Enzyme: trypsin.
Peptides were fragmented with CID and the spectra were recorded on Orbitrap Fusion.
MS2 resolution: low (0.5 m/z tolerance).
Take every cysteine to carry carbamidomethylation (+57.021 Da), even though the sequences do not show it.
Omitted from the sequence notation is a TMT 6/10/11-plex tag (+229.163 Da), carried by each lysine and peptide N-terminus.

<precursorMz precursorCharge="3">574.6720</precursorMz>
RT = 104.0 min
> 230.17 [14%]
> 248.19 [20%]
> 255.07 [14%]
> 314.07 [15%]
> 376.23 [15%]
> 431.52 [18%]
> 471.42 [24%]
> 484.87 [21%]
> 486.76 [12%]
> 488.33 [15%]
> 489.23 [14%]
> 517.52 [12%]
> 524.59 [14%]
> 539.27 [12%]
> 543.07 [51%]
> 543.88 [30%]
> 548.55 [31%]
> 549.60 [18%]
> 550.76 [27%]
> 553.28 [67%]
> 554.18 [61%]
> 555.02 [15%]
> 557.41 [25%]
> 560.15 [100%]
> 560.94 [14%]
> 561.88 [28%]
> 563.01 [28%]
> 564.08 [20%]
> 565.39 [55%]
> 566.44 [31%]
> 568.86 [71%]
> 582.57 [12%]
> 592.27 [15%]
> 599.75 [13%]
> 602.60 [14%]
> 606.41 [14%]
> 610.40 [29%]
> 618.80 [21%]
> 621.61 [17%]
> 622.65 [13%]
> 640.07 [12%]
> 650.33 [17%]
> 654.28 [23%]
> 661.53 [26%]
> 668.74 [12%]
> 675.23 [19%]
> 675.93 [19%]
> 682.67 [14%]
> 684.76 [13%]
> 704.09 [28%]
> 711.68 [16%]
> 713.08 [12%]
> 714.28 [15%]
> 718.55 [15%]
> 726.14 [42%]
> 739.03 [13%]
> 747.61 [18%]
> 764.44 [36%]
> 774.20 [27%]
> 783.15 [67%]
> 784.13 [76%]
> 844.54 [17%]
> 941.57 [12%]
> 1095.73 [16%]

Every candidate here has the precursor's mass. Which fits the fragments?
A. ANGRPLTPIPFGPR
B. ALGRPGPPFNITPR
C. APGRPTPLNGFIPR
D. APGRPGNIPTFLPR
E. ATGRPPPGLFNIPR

B, sequence ALGRPGPPFNITPR. Matched ions (b and y): 5 for A, 15 for B, 3 for C, 3 for D and 5 for E.

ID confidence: 0.99
Interpreted peaks: y8++ or b3 471.42, b8++ 488.33, y10++ 548.55, b9++ 561.88, precursor-H2O+++ 568.86, b10++ 618.80, y13++ 711.68, b12++ 726.14, y6 747.61, b6-NH3 764.44, y7 844.54, y8 941.57, y10 1095.73